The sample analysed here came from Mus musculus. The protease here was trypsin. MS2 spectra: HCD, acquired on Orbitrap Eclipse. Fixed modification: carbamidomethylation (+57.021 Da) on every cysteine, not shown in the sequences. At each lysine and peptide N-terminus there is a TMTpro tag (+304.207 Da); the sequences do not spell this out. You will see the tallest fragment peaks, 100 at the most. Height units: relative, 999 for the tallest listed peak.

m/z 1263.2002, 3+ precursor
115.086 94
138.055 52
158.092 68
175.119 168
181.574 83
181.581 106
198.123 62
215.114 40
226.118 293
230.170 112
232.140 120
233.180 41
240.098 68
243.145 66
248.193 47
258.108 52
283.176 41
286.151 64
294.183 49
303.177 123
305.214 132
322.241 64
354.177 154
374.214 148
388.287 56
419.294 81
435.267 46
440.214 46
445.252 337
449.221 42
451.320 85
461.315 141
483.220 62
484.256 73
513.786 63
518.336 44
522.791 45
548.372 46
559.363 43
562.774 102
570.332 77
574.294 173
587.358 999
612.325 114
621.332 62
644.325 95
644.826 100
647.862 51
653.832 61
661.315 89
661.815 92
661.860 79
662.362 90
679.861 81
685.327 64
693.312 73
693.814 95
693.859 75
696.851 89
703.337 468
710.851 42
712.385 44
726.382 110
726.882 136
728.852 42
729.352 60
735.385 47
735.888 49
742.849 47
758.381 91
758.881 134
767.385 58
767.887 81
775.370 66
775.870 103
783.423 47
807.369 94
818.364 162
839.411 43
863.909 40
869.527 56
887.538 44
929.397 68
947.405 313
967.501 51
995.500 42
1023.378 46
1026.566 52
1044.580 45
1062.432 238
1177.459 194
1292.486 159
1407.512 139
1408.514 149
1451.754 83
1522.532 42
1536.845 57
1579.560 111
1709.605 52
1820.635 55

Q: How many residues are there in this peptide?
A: It has 32 residues.

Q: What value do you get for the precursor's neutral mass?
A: Result 3786.579 Da; calc: (m/z − 1.00728) × 3.

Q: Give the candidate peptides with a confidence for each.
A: RGS(ph)PGGVEM(ox)NVELPQQEGDDDDDEDEEAAAGR 0.99

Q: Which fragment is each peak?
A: y1 (175.119); y2 (232.140); y3 (303.177); y4 (374.214); y5 (445.252); y6 (574.294); y7 (703.337); y8 (818.364); y9 (947.405); y10 (1062.432); y11 (1177.459); y12 (1292.486); y13 (1407.512); y14 (1522.532); y15 (1579.560); b1 (461.315); b2 (518.336); b5 (839.411); b7 (995.500); b8++ (562.774); b10++ (693.312); b11++ (742.849); b12++ (807.369); b13++ (863.909); y1-NH3 (158.092); y2-NH3 (215.114); y3-NH3 (286.151); y9-H2O (929.397); b3-H3PO4 (587.358); b3-H3PO4++ (294.183); b8-H3PO4 (1026.566); b8-H3PO4++ (513.786); b10-H3PO4++ (644.325); b11-H3PO4++ (693.859); b12-H3PO4++ (758.381); a7 (967.501); PQ-CO internal (198.123); PQ internal (226.118); QE-H2O internal (240.098); QE internal (258.108); PQQ internal (354.177); PGGVE internal (440.214); PQQE internal (483.220); tag ion (305.214); b10-H3PO4++ isotope (644.826); b10++ isotope (693.814); b12-H3PO4++ isotope (758.881); y13 isotope (1408.514)

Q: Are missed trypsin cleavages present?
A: The chain stayed uncut after R1, which makes 1.

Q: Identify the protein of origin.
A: BLOC-1-related complex subunit 6 (Borcs6, Q9D6W8), residues 128 to 159.

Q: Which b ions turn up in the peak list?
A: b1, b2, b5, b7, b8, b10, b11, b12 and b13.